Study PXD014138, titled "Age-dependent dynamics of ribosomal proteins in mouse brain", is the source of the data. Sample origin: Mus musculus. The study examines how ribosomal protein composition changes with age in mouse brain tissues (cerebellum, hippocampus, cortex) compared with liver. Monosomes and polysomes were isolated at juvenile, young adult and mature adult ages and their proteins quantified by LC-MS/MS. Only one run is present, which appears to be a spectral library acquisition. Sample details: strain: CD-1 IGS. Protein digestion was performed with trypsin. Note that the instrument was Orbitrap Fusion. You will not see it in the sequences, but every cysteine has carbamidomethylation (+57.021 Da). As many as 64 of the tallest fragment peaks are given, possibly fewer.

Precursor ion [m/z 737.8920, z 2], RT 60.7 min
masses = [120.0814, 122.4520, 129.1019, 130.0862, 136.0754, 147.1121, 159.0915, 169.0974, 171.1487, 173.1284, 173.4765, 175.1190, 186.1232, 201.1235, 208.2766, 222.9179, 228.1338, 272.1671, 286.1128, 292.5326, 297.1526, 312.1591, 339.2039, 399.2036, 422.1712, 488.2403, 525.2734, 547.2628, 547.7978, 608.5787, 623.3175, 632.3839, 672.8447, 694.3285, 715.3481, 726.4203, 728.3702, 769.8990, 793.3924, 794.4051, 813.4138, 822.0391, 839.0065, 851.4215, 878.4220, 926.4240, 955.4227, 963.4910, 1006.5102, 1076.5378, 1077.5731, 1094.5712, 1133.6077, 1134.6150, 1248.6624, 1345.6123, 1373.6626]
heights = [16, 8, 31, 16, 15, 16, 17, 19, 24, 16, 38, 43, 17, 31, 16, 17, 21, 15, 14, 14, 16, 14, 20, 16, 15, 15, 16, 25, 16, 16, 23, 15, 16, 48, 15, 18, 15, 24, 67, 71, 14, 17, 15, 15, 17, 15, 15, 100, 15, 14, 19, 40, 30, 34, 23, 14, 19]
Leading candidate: INNGLGIVFSNGNR [high, 99%]
Modifications: none; Formula: C63H103N21O20; Precursor mass error: +0.4 ppm; Bonds covered: 8 of 13; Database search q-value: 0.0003; Source protein: Cytochrome P450 2C39 (Cyp2c39, P56656); Protein positions: 106-119; Residues whose order the peaks leave open: I1-N2, G6-I7, S10-N13
Ions assigned: y1+ at 175.1190, y5+ at 547.2628, y6+ at 694.3285, y7+ at 793.3924, y9+ at 963.4910, y11+ at 1133.6077, b2+ at 228.1338, b4+ at 399.2036, y13-NH3++ at 672.8447, internal NNG at 286.1128, imm F at 120.0814, y11+ isotope at 1134.6150